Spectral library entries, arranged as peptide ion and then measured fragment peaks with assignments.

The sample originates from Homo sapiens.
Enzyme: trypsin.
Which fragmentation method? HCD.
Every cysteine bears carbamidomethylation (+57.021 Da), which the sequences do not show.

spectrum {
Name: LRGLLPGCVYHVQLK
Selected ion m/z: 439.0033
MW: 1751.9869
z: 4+
m/z (Th)	relative abundance [%]	Ion
101.071	9.5	Imm-Q
104.053	8.9
110.072	27.0	Imm-H
113.096	9.4
120.081	62.0
123.117	17.8
129.102	30.7	y1-18
130.065	13.0
130.087	10.0	y1-17
133.128	10.1
136.075	24.8	Imm-Y
141.066	5.0
143.094	12.8
143.118	16.2
147.113	23.1	y1
149.024	12.7
151.138	5.0
155.081	5.5
157.133	4.8
159.077	4.7
159.091	5.3
169.134	10.9
170.061	4.9
171.113	4.3
183.150	18.9
185.128	10.4
193.139	14.5
199.181	10.5
202.108	10.5
206.655	20.7
211.144	19.4
212.103	4.8
217.136	10.8
218.060	5.0
227.176	5.5
228.135	4.7
232.112	5.6
233.165	12.1
252.604	4.8
253.167	4.3	b2-17
260.197	9.0	y2
263.197	80.2
278.889	26.5
284.188	5.1
295.114	9.7
296.066	4.3
315.112	20.6	internal PGC
323.174	4.6
324.227	10.0	internal LLP
327.215	12.4	b3
333.230	5.2
334.915	9.3
336.148	4.4
342.149	16.4
370.243	4.8	y3-18
371.228	4.8	y3-17
382.074	4.7
387.190	19.1
388.257	9.5	y3
392.197	5.8
398.937	4.7
400.878	55.8	y10^3
403.175	4.4
407.239	10.0
412.303	38.6
414.179	4.9	internal PGCV
415.189	9.5
418.874	4.7
421.835	9.6
445.165	11.7
466.239	10.5
471.220	18.3
487.326	15.2	y4
499.344	15.0
512.297	5.7
523.775	7.8	y8^2
524.276	11.2
525.386	26.7	a5
528.744	9.0
540.278	10.6
551.333	8.7
552.283	29.8	y9^2
553.380	62.3	b5
561.368	5.2
579.326	26.5
600.813	100.0	y10^2
619.343	5.8
624.386	17.8	y5
639.345	17.5
656.260	13.5
674.460	9.7
690.380	4.3
714.305	10.1	internal PGCVYH
754.413	4.3
787.444	16.4	y6
788.438	4.9
789.436	9.0
886.512	17.0	y7
941.421	4.9
1103.568	5.0	y9
}
Confidence in the match: 99%

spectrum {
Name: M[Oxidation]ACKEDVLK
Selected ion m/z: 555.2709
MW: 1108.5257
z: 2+
m/z (Th)	relative abundance [%]	Ion
127.087	17.2
129.102	80.7	y1-18
130.086	67.7	y1-17
133.043	17.8	Imm-C(cam)
136.076	13.9
147.113	100.0	y1
155.082	11.8	b2-64
158.093	6.7
175.119	38.5
183.149	4.0
185.165	6.1
191.085	42.8	a2
197.103	5.1
197.165	3.7
204.081	3.7
206.092	4.6
217.082	5.8
219.079	20.9	b2
242.186	9.0	y2-18
247.144	4.3
260.197	52.3	y2
271.123	4.2
272.106	7.3
289.133	14.0
290.146	13.2
315.111	20.9	b3-64
321.155	11.4
338.182	83.5
339.185	84.3
344.144	18.5	internal EDV
359.265	20.6	y3
364.725	6.2
368.229	21.7
370.156	5.1
373.172	4.3	internal KED
376.140	13.6	b6^2
379.110	23.8	b3
379.679	10.7
385.256	5.1
398.149	4.5
411.677	12.6
436.221	6.1
444.245	4.6
446.232	17.9	y7^2
454.231	4.0
457.229	5.6	internal EDVL
472.240	11.2	internal KEDV
474.291	12.8	y4
475.230	5.8
481.751	23.3	y8^2
483.342	8.0
486.744	16.0
499.197	4.1
500.741	5.2
509.760	9.5
514.757	17.5
523.270	52.2	prec-64^2
525.206	4.3
533.203	11.3	internal CKED
536.309	6.7
542.232	11.8
557.330	5.2
572.251	7.3	b5-64
585.325	15.7	y5-18
603.334	27.6	y5
604.241	5.9
604.279	5.8
614.223	5.5
618.238	4.5	b5-18
632.270	19.8
636.249	6.8	b5
655.317	8.2
669.267	4.5
670.253	4.1
687.277	25.9	b6-64
703.311	3.7
713.288	8.4
727.347	3.9
731.429	34.8	y6
745.357	12.1
751.274	64.5	b6
758.352	4.7
769.327	4.5
779.477	3.7
786.344	33.2	b7-64
816.396	6.0
818.377	19.5
822.348	15.9	a7
826.380	3.9
850.342	26.2	b7
854.415	4.5
864.365	5.5
874.440	4.2	y7-17
891.459	39.5	y7
899.435	7.8
943.463	7.9
962.498	21.9	y8
963.427	5.2	b8
972.479	9.8
981.440	16.4
}
Confidence in the match: 99%